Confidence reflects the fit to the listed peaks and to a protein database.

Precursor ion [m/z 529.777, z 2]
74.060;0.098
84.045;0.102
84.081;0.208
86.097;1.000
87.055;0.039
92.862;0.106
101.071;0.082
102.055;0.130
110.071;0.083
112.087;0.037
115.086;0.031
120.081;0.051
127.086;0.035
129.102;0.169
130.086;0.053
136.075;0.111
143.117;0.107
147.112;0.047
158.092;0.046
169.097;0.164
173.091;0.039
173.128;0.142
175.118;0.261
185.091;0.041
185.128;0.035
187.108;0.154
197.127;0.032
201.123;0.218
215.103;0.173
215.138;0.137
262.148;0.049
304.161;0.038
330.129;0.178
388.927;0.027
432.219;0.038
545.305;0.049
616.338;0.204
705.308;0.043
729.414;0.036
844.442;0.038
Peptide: VDDIALQER, secure
Elemental formula: C44H75N13O17 | Share of listed intensity explained: 56% | Bond coverage: 7 of 8 | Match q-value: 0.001 | Measured neutral mass: 1057.539 Da | Order not fixed by the main ion series: V1-D2
Ion assignments:
* 84.045 = E-H2O immonium
* 86.097 = L/I immonium
* 101.071 = Q immonium
* 102.055 = E immonium
* 112.087 = R-NH3 immonium
* 158.092 = y1-NH3
* 175.118 = y1
* 185.128 = internal IA
* 187.108 = a2
* 215.103 = b2
* 304.161 = y2
* 330.129 = b3
* 432.219 = y3
* 545.305 = y4
* 616.338 = y5
* 729.414 = y6
* 844.442 = y7

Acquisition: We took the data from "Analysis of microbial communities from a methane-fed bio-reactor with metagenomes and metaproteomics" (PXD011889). Urea lysis with sonication, reduction/alkylation, two-step trypsin digestion, high-pH reverse-phase fractionation pooled into four fractions; nanoLC (EASY-nLC 1000) C18 gradient, NSI, Q Exactive Plus data-dependent MS/MS (top 20). Sample details: organism: bioreactor microbial community (Methylocystis, Pseudoxanthomonas, Meiothermus); treatment: methane with selenate as electron acceptor. The enzyme used for digestion was trypsin. Fragmentation: HCD; instrument: Q Exactive Plus.